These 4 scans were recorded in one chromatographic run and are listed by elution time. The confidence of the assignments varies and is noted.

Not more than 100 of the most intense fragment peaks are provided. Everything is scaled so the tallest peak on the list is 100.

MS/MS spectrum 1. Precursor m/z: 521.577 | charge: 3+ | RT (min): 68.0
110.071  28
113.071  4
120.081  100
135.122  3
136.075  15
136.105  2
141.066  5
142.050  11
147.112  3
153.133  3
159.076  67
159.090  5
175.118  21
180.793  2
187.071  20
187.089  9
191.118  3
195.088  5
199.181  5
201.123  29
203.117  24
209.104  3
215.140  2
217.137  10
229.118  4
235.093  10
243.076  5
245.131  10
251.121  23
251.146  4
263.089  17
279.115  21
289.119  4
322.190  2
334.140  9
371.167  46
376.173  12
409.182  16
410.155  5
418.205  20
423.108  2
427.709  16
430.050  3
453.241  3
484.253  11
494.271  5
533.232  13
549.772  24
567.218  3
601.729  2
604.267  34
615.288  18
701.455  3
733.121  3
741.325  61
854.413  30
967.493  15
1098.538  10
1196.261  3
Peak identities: 175.118 [y1 +R] | 418.205 [y3 +QD] | 533.232 [y4 +D] | 604.267 [y5 +A] | 741.325 [y6 +H] | 371.167 [y6(2+)] | 854.413 [y7 +I] | 427.709 [y7(2+)] | 967.493 [y8 +L] | 484.253 [y8(2+)] | 1098.538 [y9 +M] | 549.772 [y9(2+)] | 615.288 [y10(2+) +M] | 187.071 [b2 +N[Deamidated]A] | 334.140 [b3 +F] | 159.076 [a2] | 209.104 [int(HA)] | 217.137 [int(ML-28)] | 235.093 [int(MM-28)] | 245.131 [int(ML)] | 251.121 [int(FM-28)] | 263.089 [int(MM)] | 279.115 [int(FM)] | 376.173 [int(MML)] | 410.155 [int(FMM)] | 110.071 [immonium H] | 120.081 [immonium F]
First choice: N[Deamidated]AFMMLIHADQDR
Confidence: 99%
PTMs: deamidation on N1
Molecular formula: C66H103N19O21S2

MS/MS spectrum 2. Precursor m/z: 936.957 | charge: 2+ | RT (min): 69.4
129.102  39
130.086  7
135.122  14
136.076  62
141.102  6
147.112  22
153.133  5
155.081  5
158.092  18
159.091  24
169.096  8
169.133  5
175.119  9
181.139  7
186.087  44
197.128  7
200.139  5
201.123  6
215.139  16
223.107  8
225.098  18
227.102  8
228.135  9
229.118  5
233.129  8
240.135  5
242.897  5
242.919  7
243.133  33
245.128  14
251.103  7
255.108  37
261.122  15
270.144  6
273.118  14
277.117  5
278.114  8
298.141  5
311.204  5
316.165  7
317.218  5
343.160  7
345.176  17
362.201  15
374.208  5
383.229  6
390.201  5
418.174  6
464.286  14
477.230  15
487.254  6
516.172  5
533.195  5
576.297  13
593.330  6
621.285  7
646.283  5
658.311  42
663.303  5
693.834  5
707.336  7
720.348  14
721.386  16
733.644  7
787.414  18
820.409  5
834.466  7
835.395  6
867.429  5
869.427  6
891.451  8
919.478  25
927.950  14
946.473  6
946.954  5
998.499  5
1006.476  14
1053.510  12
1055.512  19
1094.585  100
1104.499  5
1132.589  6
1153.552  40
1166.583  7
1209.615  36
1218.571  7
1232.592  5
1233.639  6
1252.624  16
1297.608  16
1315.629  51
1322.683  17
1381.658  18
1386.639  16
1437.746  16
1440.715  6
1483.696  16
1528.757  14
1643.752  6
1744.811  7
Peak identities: 147.112 [y1 +K] | 317.218 [y3 +GI] | 464.286 [y4 +F] | 593.330 [y5 +E] | 721.386 [y6 +Q] | 834.466 [y7 +I] | 1094.585 [y9 +PY] | 1209.615 [y10 +D] | 1322.683 [y11 +L] | 186.087 [b2 +NA] | 273.118 [b3 +S] | 663.303 [b6 +YNL] | 129.102 [y1-18] | 130.086 [y1-17] | 576.297 [y5-17] | 255.108 [b3-18] | 418.174 [b4-18] | 533.195 [b5-17] | 646.283 [b6-17] | 158.092 [a2] | 927.950 [p-17(2+)] | 343.160 [int(NLD)] | 374.208 [int(PYI)] | 136.076 [immonium Y]
First choice: NASYNLDPYIQEFGIK with an M+1 precursor
Confidence: 45%
Other possibilities: NASYN[Deamidated]LDPYIQEFGIK [45%]
The 1 Da shift has two readings: isotope or deamidation.

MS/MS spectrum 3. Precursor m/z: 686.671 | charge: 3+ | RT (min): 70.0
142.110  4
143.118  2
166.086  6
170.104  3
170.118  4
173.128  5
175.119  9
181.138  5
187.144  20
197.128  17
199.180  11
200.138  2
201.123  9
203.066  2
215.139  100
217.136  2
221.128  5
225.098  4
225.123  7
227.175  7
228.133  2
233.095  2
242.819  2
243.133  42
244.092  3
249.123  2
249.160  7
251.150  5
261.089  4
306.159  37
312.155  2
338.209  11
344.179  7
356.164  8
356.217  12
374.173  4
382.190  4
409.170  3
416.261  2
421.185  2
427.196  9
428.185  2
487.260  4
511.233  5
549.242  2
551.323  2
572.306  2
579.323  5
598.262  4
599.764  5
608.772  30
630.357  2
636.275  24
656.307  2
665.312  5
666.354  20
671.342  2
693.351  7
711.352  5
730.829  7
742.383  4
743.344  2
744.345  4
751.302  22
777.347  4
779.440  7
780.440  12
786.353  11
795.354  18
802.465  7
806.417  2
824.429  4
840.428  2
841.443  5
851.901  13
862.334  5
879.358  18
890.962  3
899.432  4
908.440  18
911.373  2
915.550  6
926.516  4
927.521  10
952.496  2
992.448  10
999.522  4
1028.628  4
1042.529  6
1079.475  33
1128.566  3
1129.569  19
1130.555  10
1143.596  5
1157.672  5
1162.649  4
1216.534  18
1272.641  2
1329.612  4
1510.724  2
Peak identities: 175.119 [y1 +R] | 306.159 [y2 +M] | 421.185 [y3 +D] | 549.242 [y4 +Q] | 636.275 [y5 +S] | 751.302 [y6 +N[Deamidated]] | 879.358 [y7 +Q] | 992.448 [y8 +I] | 1079.475 [y9 +S] | 1216.534 [y10 +H] | 608.772 [y10(2+)] | 1329.612 [y11 +I] | 665.312 [y11(2+)] | 730.829 [y12(2+) +M] | 795.354 [y13(2+) +E] | 851.901 [y14(2+) +L] | 908.440 [y15(2+) +L] | 243.133 [b2 +EI] | 356.217 [b3 +L] | 862.334 [y7-17] | 599.764 [y10-18(2+)] | 656.307 [y11-18(2+)] | 786.353 [y13-18(2+)] | 899.432 [y15-18(2+)] | 225.123 [b2-18] | 338.209 [b3-18] | 215.139 [a2] | 173.128 [int(SI-28)] | 199.180 [int(IL-28)] | 201.123 [int(SI)] | 203.066 [int(N[Deamidated]S)] | 225.098 [int(HS)] | 227.175 [int(IL)] | 233.095 [int(EM-28)] | 244.092 [int(QN[Deamidated])] | 251.150 [int(IH)] | 261.089 [int(EM)] | 356.164 [int(LEM-18)] | 374.173 [int(LEM)] | 382.190 [int(MIH)] | 487.260 [int(LLEM)] | 511.233 [int(EMIH)]
First choice: EILLEMIHSIQN[Deamidated]SQDMR
Confidence: 99%
PTMs: deamidation on N12
Molecular formula: C86H144N24O30S2

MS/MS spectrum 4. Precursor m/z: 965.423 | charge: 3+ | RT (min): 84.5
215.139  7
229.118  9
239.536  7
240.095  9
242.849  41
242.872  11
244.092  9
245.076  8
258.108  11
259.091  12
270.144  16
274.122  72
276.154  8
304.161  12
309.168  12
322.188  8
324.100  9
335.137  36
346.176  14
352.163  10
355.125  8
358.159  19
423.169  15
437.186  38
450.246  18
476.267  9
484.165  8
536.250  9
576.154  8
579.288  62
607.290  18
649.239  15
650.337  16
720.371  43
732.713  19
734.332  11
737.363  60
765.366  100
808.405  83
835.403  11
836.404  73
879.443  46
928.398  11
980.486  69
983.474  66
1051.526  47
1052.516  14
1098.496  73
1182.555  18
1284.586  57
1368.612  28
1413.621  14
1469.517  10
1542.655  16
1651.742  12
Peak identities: 322.188 [y2 +FR] | 450.246 [y3 +Q] | 579.288 [y4 +E] | 765.366 [y5 +W] | 836.404 [y6 +A] | 983.474 [y7 +F] | 1098.496 [y8 +D] | 1284.586 [y9 +W] | 1413.621 [y10 +E] | 1542.655 [y11 +E] | 270.144 [b3-18] | 244.092 [int(GGE)] | 423.169 [int(VYC[Carbamidomethyl])]
First choice: STVYC[Carbamidomethyl]NAIAQGGEEEWDFAWEQFR with an M+1 precursor
Confidence: 85%
PTMs: carbamidomethylation on C5
Molecular formula: C129H177N33O42S

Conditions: The material is from Homo sapiens. Experimental condition: strain: HCA2-hTert; material: primary fibroblasts; genotype: ATG7 knockout; treatment: heavy SILAC labeling (13C6 Arg, 13C6 Lys); time: 2 days of labeling; medium: SILAC MEM with 15% dialyzed FBS; setting: confluent quiescent culture. Peptides were generated by digestion with trypsin. Fragment ions were generated by HCD.